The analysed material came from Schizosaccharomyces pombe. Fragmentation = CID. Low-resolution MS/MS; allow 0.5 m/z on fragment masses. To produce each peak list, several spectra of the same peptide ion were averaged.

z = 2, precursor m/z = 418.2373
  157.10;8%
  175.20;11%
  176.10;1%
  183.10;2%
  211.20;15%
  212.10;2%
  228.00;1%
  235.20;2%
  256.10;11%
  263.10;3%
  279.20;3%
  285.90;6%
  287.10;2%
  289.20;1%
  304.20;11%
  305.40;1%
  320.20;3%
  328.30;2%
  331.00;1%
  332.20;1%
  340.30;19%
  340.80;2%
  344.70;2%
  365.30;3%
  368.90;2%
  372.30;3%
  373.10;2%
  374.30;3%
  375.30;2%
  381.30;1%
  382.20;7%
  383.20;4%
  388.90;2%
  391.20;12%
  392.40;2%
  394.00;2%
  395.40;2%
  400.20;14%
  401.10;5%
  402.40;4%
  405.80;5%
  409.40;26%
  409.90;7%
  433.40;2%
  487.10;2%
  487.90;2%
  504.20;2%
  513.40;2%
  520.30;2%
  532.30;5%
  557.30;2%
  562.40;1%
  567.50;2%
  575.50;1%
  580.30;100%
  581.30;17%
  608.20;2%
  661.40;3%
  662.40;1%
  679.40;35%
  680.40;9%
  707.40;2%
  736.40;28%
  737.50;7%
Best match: VGVYLER, probable, 95%
Modified residues: none
Calculated mass: 834.4600 Da
Intensity explained: 69%
Backbone bonds with an ion: 5 of 6
Protein's organism: Schizosaccharomyces pombe
Order not shown by the fragments: Y4-L5
Marked peaks: 175.20 [y1]; 256.10 [b3]; 304.20 [y2]; 340.30 [y5++]; 391.20 [a4]; 400.20 [y3-NH3]; 401.10 [y3-NH3 isotope]; 409.40 [precursor-H2O++]; 532.30 [b5]; 580.30 [y4]; 581.30 [y4 isotope]; 679.40 [y5]; 680.40 [y5 isotope]; 736.40 [y6]; 737.50 [y6 isotope]